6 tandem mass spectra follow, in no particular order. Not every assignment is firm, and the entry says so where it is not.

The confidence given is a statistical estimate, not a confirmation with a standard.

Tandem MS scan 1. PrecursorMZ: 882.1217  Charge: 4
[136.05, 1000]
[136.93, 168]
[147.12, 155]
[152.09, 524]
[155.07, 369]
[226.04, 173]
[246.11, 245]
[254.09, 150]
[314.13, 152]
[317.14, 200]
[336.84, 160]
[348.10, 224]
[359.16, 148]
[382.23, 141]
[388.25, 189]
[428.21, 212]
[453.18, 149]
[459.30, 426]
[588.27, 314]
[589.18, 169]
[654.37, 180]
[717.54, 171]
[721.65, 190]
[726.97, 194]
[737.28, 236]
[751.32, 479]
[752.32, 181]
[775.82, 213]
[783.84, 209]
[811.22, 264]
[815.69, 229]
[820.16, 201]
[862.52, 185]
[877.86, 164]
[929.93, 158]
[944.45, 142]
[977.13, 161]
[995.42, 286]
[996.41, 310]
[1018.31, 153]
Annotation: -
First choice: no reliable match

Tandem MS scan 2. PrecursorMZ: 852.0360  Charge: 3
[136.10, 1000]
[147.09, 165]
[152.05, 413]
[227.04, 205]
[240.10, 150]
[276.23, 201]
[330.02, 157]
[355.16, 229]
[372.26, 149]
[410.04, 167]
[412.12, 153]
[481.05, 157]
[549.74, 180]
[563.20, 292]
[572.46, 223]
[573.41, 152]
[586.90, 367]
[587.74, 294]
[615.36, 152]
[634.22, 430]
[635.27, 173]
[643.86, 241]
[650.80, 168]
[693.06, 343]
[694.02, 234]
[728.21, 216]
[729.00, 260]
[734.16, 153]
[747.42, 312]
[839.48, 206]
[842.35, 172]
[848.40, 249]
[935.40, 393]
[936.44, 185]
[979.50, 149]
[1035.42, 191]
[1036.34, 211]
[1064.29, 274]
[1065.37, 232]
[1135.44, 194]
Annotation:
276.23 y2
563.20 y5
634.22 y6
747.42 y7
848.40 y8
935.40 y9
1135.44 y11
635.27 y6 isotope
936.44 y9 isotope
First choice: ETQS[Phospho]PADQPEQQAESTLASAETR, probability 85%; ET[Phospho]QSPADQPEQQAESTLASAETR, probability 15%
Same sequence; the site is what is uncertain.
Bonds covered: 7 of 22
Species: Mus musculus

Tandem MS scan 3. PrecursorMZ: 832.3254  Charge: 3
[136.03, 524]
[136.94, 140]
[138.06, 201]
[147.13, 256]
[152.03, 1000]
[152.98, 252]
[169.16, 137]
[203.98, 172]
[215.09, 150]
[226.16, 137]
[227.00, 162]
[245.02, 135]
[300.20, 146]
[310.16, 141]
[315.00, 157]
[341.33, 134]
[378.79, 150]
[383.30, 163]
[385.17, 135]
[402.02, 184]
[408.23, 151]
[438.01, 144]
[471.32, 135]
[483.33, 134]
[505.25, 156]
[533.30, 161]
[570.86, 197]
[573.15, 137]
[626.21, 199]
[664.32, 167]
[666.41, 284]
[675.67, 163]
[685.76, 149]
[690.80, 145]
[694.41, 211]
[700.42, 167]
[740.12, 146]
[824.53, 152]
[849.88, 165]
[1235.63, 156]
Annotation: -
First choice: unknown

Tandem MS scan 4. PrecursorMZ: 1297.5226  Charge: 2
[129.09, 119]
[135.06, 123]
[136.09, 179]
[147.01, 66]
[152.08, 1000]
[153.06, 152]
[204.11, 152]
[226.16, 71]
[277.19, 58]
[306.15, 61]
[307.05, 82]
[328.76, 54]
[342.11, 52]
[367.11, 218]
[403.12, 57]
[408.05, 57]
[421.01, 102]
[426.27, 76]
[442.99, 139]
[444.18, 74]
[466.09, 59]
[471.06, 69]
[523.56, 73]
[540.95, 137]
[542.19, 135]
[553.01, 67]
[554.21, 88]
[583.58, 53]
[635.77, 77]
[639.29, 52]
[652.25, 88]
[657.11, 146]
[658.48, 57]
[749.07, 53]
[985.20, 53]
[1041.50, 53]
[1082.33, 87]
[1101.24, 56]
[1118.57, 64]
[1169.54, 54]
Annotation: -
First choice: not identified

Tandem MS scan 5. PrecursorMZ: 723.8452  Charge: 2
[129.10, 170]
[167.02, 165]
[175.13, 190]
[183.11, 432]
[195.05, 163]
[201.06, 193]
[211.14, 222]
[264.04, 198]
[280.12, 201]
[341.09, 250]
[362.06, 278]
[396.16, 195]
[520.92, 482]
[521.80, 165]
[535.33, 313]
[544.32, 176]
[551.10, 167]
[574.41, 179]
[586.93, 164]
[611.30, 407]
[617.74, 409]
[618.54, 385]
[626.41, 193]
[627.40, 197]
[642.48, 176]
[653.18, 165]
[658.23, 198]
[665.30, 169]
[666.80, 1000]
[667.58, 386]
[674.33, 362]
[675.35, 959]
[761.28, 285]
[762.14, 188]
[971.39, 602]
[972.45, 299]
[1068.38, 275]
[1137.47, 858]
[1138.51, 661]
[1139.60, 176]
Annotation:
175.13 y1
761.28 y7
971.39 y9
1138.51 y10
666.80 y12^2+
211.14 b2
520.92 y10-H3PO4^2+
1137.47 y11-H3PO4
183.11 a2
280.12 a3
544.32 a5
972.45 y9 isotope
1139.60 y10 isotope
First choice: LPPS[Phospho]PLSSSTSHR as its M+1 isotope, probability 98%
Bonds covered: 6 of 12
Species: Mus musculus

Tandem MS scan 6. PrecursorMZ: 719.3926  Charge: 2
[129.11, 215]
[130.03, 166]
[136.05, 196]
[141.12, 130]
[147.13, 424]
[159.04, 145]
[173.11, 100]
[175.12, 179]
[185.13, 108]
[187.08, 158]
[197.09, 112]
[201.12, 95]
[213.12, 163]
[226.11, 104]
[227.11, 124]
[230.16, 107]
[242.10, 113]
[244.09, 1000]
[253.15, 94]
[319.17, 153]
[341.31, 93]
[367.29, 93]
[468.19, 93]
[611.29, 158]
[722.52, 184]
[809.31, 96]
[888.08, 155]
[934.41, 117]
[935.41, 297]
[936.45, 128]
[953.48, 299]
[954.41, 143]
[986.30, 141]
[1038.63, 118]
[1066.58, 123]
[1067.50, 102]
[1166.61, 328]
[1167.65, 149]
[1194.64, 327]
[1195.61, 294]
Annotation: -
First choice: unidentified

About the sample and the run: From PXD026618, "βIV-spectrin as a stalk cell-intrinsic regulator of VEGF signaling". Organism of origin: Mus musculus. MS used: Orbitrap Fusion Lumos. Low-resolution MS/MS; allow 0.5 m/z on fragment masses.